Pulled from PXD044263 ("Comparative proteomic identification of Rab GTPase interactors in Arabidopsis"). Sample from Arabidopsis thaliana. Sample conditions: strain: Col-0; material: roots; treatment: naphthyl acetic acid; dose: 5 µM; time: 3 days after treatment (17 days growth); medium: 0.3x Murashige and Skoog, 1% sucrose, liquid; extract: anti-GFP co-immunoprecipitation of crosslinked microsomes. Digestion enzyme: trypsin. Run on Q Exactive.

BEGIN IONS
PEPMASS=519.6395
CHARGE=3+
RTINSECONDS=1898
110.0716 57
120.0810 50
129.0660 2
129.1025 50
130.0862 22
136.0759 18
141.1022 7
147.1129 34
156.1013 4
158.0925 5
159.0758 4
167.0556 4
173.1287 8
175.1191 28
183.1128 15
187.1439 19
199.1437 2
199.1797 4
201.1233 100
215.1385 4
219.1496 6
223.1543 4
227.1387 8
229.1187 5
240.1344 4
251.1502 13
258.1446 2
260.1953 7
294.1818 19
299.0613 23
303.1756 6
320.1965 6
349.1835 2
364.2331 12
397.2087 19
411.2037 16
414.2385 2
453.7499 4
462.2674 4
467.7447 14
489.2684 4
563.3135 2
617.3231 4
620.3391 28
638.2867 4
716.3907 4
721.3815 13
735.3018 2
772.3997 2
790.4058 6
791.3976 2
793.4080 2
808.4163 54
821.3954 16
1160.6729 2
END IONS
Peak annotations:
110.0716 → imm(H)
129.0660 → b2
129.1025 → y1-H2O
130.0862 → y1-NH3
147.1129 → y1
260.1953 → y2
364.2331 → internal HLI
411.2037 → b8 2+
467.7447 → b9 2+
793.4080 → a8
821.3954 → b8
Potential peptides: {"AGSQRPSHLILHLK": "90%"}
Molecular formula: C69H117N23O18; Calculated mass: 1555.8947 Da; Mass error: +1.3 ppm; Backbone bonds with an ion: 5 of 13; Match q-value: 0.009; Order not fixed by the main ion series: A1-G2, S3-H8, I10-H12